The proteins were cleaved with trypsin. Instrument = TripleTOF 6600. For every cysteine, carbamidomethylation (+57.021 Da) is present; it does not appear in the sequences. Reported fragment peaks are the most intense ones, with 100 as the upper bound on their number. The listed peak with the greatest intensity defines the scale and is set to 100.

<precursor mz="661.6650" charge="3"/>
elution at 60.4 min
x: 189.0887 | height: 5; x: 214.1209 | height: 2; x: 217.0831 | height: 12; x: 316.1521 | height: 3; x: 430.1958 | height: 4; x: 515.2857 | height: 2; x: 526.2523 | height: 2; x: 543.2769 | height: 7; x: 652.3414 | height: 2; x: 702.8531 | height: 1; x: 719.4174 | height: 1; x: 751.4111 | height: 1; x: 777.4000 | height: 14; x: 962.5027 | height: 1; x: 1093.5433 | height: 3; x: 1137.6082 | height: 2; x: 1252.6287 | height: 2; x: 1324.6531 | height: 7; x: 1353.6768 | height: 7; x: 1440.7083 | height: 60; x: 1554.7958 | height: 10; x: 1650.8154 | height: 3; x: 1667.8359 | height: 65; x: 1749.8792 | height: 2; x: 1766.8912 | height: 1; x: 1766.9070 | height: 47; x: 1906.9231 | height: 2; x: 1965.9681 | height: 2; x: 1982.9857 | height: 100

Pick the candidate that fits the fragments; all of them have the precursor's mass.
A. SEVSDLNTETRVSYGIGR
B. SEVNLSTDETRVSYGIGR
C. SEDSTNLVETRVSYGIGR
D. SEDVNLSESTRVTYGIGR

Answer: B
Counting the matched b and y ions gives 7 for A, 13 for B, 5 for C and 2 for D.

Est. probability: 0.99
Fragment matches: 189.0887 = a2 | 214.1209 = int(VN) | 217.0831 = b2 | 316.1521 = b3 | 430.1958 = b4 | 515.2857 = a5 | 526.2523 = b5-NH3 | 543.2769 = b5 | 652.3414 = y6 | 751.4111 = y7 | 777.4000 = y14(2+) | 1137.6082 = y10 | 1252.6287 = y11 | 1353.6768 = y12 | 1440.7083 = y13 | 1650.8154 = y15-NH3 | 1667.8359 = y15 | 1749.8792 = y16-NH3 | 1766.9070 = y16 | 1982.9857 = precursor